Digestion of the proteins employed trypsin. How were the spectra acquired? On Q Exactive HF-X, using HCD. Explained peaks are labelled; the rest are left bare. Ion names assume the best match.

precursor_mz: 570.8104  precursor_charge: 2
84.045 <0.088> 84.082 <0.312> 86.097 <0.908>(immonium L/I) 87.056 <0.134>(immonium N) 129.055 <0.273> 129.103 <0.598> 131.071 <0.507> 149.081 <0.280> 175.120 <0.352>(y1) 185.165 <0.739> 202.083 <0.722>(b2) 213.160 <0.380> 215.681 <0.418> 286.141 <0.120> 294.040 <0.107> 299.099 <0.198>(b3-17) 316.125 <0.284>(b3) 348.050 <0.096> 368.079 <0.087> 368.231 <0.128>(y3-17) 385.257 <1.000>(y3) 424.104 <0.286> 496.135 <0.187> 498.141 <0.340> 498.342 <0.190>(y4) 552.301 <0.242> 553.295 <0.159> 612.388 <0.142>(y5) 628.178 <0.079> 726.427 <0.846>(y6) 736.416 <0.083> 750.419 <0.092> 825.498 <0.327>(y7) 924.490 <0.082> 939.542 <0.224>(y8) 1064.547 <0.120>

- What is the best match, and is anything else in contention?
  SNNVNNIPLR
Match confidence: 99%

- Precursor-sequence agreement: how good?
  Theory gives m/z 570.8096; the error is then +1.3 ppm.